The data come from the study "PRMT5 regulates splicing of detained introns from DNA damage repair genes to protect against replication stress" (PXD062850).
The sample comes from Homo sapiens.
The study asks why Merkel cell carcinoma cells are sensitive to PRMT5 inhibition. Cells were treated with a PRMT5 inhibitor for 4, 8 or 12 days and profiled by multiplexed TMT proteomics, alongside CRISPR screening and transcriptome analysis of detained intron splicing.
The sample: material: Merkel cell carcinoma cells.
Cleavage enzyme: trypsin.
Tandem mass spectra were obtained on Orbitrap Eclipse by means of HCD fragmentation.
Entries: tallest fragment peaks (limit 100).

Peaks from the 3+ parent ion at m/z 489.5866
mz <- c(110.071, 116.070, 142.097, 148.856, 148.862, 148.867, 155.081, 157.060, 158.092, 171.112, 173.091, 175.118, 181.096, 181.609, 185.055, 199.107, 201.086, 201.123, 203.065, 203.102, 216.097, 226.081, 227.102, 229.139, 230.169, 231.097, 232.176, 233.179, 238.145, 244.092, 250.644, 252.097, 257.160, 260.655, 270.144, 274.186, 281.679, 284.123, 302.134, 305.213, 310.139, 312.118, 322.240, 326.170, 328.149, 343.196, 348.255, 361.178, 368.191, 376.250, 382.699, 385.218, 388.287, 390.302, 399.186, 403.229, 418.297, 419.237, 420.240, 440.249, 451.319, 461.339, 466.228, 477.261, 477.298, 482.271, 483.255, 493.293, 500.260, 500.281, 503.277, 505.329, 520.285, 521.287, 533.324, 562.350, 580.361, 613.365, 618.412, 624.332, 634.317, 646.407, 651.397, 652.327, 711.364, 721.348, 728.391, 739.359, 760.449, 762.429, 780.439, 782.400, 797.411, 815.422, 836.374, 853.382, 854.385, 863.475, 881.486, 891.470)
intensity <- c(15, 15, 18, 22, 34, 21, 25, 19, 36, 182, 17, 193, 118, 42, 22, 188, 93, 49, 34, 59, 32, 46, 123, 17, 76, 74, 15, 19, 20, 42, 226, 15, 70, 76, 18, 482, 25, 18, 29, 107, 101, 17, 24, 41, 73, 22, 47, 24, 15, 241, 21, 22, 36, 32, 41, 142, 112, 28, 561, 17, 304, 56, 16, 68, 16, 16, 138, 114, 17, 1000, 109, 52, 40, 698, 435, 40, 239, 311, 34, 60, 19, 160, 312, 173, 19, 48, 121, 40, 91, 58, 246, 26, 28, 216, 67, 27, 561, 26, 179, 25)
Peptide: [TMTpro]-DTMSDLPEVR
Posterior probability: 99%
Chemical formula: C55[13C]7H104N14[15N]2O22S
Calculated monoisotopic mass: 1465.7407 Da
Bonds covered: 9 of 9
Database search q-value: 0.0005
Protein: DNA (cytosine-5)-methyltransferase 1 (DNMT1, P26358)
Protein's organism: Homo sapiens
Residues whose order the peaks leave open: none
Assignments: y4 (500.281) | b2 (521.287) | b1 (420.240) | b5 (854.385) | y2 (274.186) | y5 (613.365) | y4++ (250.644) | y7 (815.422) | y1 (175.118) | internal PE-CO (199.107) | b3 (652.327) | y3 (403.229) | y4-NH3 (483.255) | internal PE (227.102) | y6 (728.391) | a2 (493.293) | b2-H2O (503.277) | whole tag (305.213) | y2-NH3 (257.160) | b5-H2O (836.374) | a3 (624.332) | b4-H2O (721.348) | internal DLP (326.170) | b4 (739.359) | y1-NH3 (158.092) | internal SD (203.065) | y7-H2O (797.411) | y3-H2O (385.218) | internal SD-H2O (185.055) | b3-H2O (634.317) | y6-NH3 (711.364) | y4-H2O (482.271)